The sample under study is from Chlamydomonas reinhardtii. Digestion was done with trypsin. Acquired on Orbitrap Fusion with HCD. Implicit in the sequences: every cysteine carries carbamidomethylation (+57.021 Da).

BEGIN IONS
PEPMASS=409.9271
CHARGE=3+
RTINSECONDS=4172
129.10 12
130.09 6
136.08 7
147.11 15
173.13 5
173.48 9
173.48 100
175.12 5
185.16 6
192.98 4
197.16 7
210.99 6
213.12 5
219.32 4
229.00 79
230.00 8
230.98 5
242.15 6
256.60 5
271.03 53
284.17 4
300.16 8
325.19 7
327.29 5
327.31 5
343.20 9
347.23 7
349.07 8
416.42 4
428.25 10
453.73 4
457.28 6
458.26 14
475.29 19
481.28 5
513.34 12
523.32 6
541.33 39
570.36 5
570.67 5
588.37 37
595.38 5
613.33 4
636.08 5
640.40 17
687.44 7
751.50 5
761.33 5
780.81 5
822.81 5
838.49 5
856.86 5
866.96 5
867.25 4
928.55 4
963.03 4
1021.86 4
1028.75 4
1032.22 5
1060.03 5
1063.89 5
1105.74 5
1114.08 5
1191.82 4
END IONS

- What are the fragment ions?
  {"541.33": "b5", "588.37": "y5", "475.29": "y4", "640.40": "b6", "147.11": "y1", "458.26": "y4-NH3", "513.34": "a5", "129.10": "y1-H2O", "428.25": "b4", "343.20": "int IQT", "300.16": "int LGE", "687.44": "y6", "325.19": "int IQT-H2O", "347.23": "y3", "130.09": "y1-NH3", "457.28": "y4-H2O", "523.32": "b5-H2O", "570.36": "y5-H2O"}

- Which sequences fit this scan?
  KLGELVIQTVK (confidence 0.99)

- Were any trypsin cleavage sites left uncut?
  1 found, after K1.